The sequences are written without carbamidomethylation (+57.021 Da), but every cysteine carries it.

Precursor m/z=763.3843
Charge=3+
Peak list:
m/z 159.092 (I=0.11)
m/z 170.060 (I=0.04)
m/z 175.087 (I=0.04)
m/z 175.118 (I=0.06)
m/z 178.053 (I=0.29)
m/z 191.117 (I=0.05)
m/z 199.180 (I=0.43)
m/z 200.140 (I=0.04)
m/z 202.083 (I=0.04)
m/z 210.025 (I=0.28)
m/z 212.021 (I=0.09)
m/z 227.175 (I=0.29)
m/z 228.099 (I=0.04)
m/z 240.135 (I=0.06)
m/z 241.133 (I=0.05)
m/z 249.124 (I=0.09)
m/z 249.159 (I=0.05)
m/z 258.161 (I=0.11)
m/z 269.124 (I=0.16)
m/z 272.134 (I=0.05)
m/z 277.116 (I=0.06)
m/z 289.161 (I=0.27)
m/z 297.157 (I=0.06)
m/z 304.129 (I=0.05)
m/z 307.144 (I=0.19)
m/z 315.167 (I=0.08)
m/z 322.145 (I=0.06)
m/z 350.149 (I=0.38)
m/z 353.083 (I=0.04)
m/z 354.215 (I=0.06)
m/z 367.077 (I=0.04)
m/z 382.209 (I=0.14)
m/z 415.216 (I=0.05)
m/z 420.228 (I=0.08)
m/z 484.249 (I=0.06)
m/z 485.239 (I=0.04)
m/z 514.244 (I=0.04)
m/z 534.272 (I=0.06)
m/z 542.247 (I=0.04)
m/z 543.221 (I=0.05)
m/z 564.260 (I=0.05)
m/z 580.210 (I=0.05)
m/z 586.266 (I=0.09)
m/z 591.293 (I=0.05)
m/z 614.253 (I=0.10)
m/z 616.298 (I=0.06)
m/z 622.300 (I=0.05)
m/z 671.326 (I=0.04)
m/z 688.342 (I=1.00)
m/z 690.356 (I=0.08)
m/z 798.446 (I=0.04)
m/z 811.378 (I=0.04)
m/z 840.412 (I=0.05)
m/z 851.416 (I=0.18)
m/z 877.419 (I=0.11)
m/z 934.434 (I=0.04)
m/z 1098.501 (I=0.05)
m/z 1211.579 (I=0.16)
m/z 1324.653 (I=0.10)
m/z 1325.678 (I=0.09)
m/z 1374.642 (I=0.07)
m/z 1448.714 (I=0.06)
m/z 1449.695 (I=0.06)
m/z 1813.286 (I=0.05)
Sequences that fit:
- LLAFEEHPASTGALYPGNLCK - highly likely
Theoretical neutral mass: 2287.1307 Da
Mass error: +0.2 ppm
Share of listed intensity explained: 42%
Neutral mass: 2287.131 Da
Peptide ends: one end was not made by the enzyme
Order taken from the database: A3-H7, P8-A13, C20-K21
Peak labels:
199.180: a2
227.175: b2
269.124: internal PGN
307.144: y2
382.209: internal PGNL
420.228: y3
485.239: internal PASTGA
534.272: y4
543.221: internal FEEH
591.293: y5
671.326: y6-17
688.342: y6
840.412: b7
851.416: y7
1324.653: b13
1448.714: y14

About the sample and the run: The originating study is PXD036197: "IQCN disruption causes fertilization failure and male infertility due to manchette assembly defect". Source species: Mus musculus. Conditions of this sample: strain: C57BL/6J; material: testis; time: 8 weeks of age; extract: calmodulin immunoprecipitation eluate. The digesting enzyme was trypsin. Which instrument? Q Exactive HF. These are deconvoluted peaks, so an ion of higher charge, the precursor included, can appear at its 1+ m/z.